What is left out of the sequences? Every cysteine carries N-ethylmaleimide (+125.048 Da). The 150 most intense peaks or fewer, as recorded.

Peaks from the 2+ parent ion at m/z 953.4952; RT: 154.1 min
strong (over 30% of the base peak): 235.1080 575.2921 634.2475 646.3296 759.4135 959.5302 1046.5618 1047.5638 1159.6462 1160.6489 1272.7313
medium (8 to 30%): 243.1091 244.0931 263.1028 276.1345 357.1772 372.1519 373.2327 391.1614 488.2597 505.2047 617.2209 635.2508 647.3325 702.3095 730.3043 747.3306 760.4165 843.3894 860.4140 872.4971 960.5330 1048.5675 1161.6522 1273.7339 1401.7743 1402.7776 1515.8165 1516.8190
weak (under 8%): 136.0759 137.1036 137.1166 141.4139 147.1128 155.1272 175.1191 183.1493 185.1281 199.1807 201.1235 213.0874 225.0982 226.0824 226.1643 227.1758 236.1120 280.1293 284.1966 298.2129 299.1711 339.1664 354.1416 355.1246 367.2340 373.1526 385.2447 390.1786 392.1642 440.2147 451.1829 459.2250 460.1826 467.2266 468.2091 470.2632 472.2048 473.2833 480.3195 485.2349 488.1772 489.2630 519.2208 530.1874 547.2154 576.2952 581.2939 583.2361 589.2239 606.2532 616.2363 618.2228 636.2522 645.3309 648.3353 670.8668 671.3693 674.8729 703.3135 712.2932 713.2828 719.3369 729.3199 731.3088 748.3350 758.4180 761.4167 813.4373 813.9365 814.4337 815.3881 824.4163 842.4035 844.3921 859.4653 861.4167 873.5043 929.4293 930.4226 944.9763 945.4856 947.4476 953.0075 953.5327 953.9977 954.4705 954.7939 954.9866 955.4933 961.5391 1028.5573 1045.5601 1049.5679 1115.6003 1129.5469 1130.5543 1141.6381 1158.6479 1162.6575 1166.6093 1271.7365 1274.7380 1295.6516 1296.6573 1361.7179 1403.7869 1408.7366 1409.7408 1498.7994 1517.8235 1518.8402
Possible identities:
1. DFQNELLSSILASDFAK(+8.01)	99%
Molecular formula: C79[13C]6H132N18[15N]2O29
Theoretical neutral mass: 1904.9611 Da
Share of listed intensity explained: 86%
Bonds covered: 15 of 16
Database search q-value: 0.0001
Protein: Putative tRNA pseudouridine synthase Pus10 (Pus10, Q9VPK7)
Location: 81-97
Taxon: Drosophila melanogaster
Order not fixed by the main ion series: D1-F2
Peaks accounted for: {"155.1272": "y1", "226.1643": "y2", "373.2327": "y3", "488.2597": "y4", "575.2921": "y5", "646.3296": "y6", "759.4135": "y7", "872.4971": "y8", "959.5302": "y9", "1046.5618": "y10", "1159.6462": "y11", "1272.7313": "y12", "1401.7743": "y13", "1515.8165": "y14", "758.4180": "y14^2", "263.1028": "b2", "391.1614": "b3", "505.2047": "b4", "634.2475": "b5", "747.3306": "b6", "860.4140": "b7", "947.4476": "b8", "137.1166": "y1-H2O", "1028.5573": "y10-H2O", "1141.6381": "y11-H2O", "1498.7994": "y14-NH3", "813.4373": "y15-H2O^2", "488.1772": "b4-NH3", "616.2363": "b5-H2O", "617.2209": "b5-NH3", "729.3199": "b6-H2O", "730.3043": "b6-NH3", "842.4035": "b7-H2O", "843.3894": "b7-NH3", "929.4293": "b8-H2O", "930.4226": "b8-NH3", "1129.5469": "b10-H2O", "235.1080": "a2", "606.2532": "a5", "719.3369": "a6", "944.9763": "precursor-NH3^2", "185.1281": "int(LA)", "199.1807": "int(LL-CO)", "201.1235": "int(LS)", "226.0824": "int(NE-H2O)", "227.1758": "int(LL)", "243.1091": "int(QN)", "244.0931": "int(NE)", "276.1345": "int(FQ)", "298.2129": "int(ILA)", "339.1664": "int(NEL-H2O)", "354.1416": "int(QNE-H2O)", "357.1772": "int(NEL)", "372.1519": "int(QNE)", "385.2447": "int(SILA)", "390.1786": "int(FQN)", "470.2632": "int(NELL)", "485.2349": "int(QNEL)", "519.2208": "int(FQNE)", "236.1120": "a2 isotope", "373.1526": "int(QNE) isotope", "392.1642": "b3 isotope", "489.2630": "y4 isotope", "576.2952": "y5 isotope", "618.2228": "b5-NH3 isotope", "635.2508": "b5 isotope", "636.2522": "b5 2nd isotope", "647.3325": "y6 isotope", "648.3353": "y6 2nd isotope", "731.3088": "b6-NH3 isotope", "748.3350": "b6 isotope", "760.4165": "y7 isotope", "761.4167": "y7 2nd isotope", "813.9365": "y15-H2O^2 isotope", "814.4337": "y15-H2O^2 2nd isotope", "844.3921": "b7-NH3 isotope", "861.4167": "b7 isotope", "873.5043": "y8 isotope", "945.4856": "precursor-NH3^2 isotope", "960.5330": "y9 isotope", "961.5391": "y9 2nd isotope", "1047.5638": "y10 isotope", "1048.5675": "y10 2nd isotope", "1049.5679": "y10 3rd isotope", "1130.5543": "b10-H2O isotope", "1160.6489": "y11 isotope", "1161.6522": "y11 2nd isotope", "1162.6575": "y11 3rd isotope", "1273.7339": "y12 isotope", "1274.7380": "y12 2nd isotope", "1402.7776": "y13 isotope", "1403.7869": "y13 2nd isotope", "1516.8190": "y14 isotope", "1517.8235": "y14 2nd isotope"}

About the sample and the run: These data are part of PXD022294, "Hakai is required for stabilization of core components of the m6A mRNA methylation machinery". The sample analysed here came from Drosophila melanogaster. The sample: strain: S2R+; material: cells; silac mix: Hakai knockdown (heavy) vs lacZ control knockdown (light), forward. The digestion used trypsin. The instrument was Q Exactive Plus, and the fragmentation method was HCD.